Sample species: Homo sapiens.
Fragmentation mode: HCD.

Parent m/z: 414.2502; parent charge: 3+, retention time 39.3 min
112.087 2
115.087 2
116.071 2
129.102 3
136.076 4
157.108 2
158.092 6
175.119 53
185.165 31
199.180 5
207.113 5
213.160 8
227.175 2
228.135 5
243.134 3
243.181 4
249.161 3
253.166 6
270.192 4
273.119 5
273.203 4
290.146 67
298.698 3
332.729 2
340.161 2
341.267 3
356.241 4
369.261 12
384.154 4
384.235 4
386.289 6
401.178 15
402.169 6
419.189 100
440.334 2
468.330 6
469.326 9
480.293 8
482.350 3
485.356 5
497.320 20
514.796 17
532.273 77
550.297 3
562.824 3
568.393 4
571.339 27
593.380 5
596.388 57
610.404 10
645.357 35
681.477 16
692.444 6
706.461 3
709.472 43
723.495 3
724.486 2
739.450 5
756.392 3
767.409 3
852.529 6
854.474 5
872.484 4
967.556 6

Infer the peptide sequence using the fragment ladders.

The 3+ precursor at m/z 414.2502 corresponds to a neutral mass of 1239.729 Da.

y ions: C-terminus first, starting mass water plus a proton (19.018):
y1 175.119: +156.101 = R
y2 290.146: +115.027 = D
y3 419.189: +129.043 = E
y4 532.273: +113.084 = L/I
y5 645.357: +113.084 = L/I
y7 872.484: +227.127 = maybe A + R, or L/I + N, or Q + V; order not shown
The last y ion falls 368.25 short of MH+, which corresponds to a gap, not read here

Start at 1.007 (a proton) and follow the b series from the N-terminus:
b2 213.160: +212.153 = maybe L/I + V; order not shown
b3 369.261: +156.101 = R
b4 468.330: +99.069 = V
b5 596.388: +128.058 = Q
b6 709.472: +113.084 = L/I

Sequence with mass gaps: {212.153}RVQLLEDR. L is written for L/I.

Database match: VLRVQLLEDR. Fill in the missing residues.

212.153: VL, 212.152 by calculation
Its calculated mass is 1239.730 Da, and the precursor gives 1239.729.

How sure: firm, 99%
Marked peaks:
- y3, 419.189
- y4, 532.273
- y2, 290.146
- b5, 596.388
- y1, 175.119
- b6, 709.472
- y5, 645.357
- a2, 185.165
- y9 2+, 571.339
- internal-LRVQ, 497.320
- y8 2+, 514.796
- a6, 681.477
- y3-H2O, 401.178
- b3, 369.261
- b2, 213.160
- b6-NH3, 692.444
- b4, 468.330
- y1-NH3, 158.092
- internal-LL-CO, 199.180
- y2-NH3, 273.119
- y7-H2O, 854.474
- internal-VQ, 228.135
- a5, 568.393
- internal-LR, 270.192
- internal-RVQ, 384.235
- y7, 872.484
- b5 2+, 298.698
- y9-NH3 2+, 562.824
- y6-NH3, 756.392
- a3, 341.267
- internal-LE, 243.134
- y1-H2O, 157.108
- a4, 440.334
- internal-LL, 227.175
- imm(R-NH3), 112.087